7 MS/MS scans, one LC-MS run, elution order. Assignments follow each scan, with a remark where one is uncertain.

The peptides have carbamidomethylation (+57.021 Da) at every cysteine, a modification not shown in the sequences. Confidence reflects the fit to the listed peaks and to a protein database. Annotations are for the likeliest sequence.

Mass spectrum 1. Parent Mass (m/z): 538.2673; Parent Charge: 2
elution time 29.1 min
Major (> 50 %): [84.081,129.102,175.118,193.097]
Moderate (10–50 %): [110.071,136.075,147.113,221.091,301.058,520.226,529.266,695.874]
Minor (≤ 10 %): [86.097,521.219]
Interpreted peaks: none
Top candidate: unassigned

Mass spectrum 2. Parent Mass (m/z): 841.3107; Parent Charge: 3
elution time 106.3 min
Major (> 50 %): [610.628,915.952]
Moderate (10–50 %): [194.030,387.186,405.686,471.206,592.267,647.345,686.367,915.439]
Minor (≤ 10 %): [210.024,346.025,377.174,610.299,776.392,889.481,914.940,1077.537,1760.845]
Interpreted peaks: none
Top candidate: unassigned

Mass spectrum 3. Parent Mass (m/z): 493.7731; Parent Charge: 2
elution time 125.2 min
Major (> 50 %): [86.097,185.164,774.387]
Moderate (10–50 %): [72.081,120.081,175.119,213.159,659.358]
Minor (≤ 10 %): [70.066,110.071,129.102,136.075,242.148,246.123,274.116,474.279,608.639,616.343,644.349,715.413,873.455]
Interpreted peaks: {"y1 +R": 175.119, "y3 +WL": 474.279, "y5 +GQ": 659.358, "y6 +D": 774.387, "y7 +V": 873.455, "b2 +LV": 213.159, "a2": 185.164, "immonium V": 72.081, "immonium L/I": 86.097}
Top candidate: LVDGQWLR
Est. probability: 90%
Backbone bonds with an ion: 5 of 7 | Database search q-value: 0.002 | Protein match: Pyridoxine/pyridoxamine 5'-phosphate oxidase (pdxH, Q88NS5) | Location: 203-210 | Protein's organism: Pseudomonas putida

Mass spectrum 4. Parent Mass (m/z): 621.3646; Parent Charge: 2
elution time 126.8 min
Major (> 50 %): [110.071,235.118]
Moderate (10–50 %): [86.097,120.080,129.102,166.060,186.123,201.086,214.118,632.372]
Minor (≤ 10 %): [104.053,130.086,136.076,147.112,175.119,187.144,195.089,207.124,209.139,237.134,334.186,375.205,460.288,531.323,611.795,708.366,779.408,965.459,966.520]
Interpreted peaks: none
Top candidate: not identified

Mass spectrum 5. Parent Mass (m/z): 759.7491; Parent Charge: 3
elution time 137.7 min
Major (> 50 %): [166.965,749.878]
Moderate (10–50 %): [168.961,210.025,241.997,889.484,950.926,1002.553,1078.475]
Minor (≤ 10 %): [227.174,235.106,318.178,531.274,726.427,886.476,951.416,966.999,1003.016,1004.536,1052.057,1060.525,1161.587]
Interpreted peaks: none
Top candidate: not identified

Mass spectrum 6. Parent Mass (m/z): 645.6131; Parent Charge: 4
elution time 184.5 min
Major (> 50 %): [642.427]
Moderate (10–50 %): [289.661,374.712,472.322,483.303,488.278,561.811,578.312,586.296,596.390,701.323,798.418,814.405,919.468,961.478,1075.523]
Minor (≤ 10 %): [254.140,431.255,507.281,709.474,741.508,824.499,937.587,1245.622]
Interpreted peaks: none
Top candidate: no reliable match
Seems to contain ions of: VRNHAIGLNFIDTYFR (3+, m/z 646.01): b4 507.281, b5 578.312, y4 586.296, y5 701.323, y6 814.405, y7 961.478, y8 1075.523, y10 1245.622

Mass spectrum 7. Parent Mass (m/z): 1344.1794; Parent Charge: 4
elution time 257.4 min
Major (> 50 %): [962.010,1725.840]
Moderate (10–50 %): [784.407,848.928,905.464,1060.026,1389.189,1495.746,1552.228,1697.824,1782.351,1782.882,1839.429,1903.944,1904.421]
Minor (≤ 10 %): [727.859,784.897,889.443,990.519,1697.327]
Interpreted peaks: none
Top candidate: no reliable match

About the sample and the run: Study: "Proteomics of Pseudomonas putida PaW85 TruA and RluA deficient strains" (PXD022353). Sample species: Pseudomonas putida KT2440. Sample conditions: strain: PaW85 (KT2440 isogenic); material: whole cells; genotype: rluA deletion; medium: M9 glucose + casamino acids; time: mid-log phase. Proteolytic enzyme: trypsin. For these measurements the instrument was LTQ Orbitrap XL.